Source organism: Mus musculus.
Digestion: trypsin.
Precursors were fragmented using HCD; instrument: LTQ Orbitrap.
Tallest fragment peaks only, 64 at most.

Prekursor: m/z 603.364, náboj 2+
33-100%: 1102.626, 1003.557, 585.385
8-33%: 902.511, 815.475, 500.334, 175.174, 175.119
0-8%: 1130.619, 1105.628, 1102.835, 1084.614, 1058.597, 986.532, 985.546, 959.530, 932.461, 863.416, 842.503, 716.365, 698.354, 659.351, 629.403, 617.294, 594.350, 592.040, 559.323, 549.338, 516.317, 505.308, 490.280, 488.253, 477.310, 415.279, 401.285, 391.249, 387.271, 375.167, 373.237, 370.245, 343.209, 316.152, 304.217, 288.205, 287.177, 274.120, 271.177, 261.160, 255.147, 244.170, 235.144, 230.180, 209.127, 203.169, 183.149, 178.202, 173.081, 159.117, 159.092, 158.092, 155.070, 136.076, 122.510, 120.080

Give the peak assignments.
175.119 is y1 +R | 288.205 is y2 +L | 387.271 is y3 +V | 516.317 is y4 +E | 629.403 is y5 +L | 815.475 is y6 +W | 902.511 is y7 +S | 1003.557 is y8 +T | 1102.626 is y9 +V | 203.169 is b2 +(me2+4)-AV | 304.217 is b3 +T | 391.249 is b4 +S | 158.092 is y1-NH3 | 271.177 is y2-NH3 | 370.245 is y3-NH3 | 985.546 is y8-H2O | 986.532 is y8-NH3 | 1084.614 is y9-H2O | 373.237 is b4-H2O | 559.323 is b5-H2O | 175.174 is a2 | 274.120 is internal-SW | 375.167 is internal-TSW | 488.253 is internal-TSWL | 159.092 is imm W

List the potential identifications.
(me2+4)-AVTSWLEVLR - 0.90

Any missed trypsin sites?
Count: 0.

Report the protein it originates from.
Protein DPCD (Dpcd, Q8BPA8), residues 2 to 11.

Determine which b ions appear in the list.
b2, b3 and b4.